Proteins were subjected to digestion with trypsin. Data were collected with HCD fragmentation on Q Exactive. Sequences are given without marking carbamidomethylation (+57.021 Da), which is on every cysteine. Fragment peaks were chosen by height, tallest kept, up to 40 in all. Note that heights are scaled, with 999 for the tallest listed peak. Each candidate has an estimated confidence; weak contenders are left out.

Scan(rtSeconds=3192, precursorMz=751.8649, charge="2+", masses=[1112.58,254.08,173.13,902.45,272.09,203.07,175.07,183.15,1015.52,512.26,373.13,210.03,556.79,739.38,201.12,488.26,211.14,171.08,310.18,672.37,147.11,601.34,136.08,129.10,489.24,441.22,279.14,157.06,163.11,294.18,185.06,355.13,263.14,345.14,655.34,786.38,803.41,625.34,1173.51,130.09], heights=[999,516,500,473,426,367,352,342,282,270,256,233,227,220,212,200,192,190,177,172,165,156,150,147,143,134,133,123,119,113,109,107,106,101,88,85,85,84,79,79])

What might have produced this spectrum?
#1 DSSTPLYNIAMYK (prob. 99%)

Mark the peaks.
147.11 y1, 310.18 y2, 441.22 y3, 512.26 y4, 625.34 y5, 739.38 y6, 902.45 y7, 1015.52 y8, 1112.58 y9, 556.79 y9(2+), 203.07 b2, 129.10 y1-18, 130.09 y1-17, 185.06 b2-18, 272.09 b3-18, 373.13 b4-18, 175.07 a2, 183.15 internal PL-28, 211.14 internal PL, 601.34 internal PLYNI, 672.37 internal PLYNIA, 136.08 imm(Y)

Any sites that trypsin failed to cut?
No site was missed.

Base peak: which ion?
The signal at m/z 1112.58 corresponds to y9, namely the last 9 residues (PLYNIAMYK), charge 1+.

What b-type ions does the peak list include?
b2.

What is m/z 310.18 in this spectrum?
For m/z 310.18, the assignment is y2: the last 2 residues (YK), charge 1+.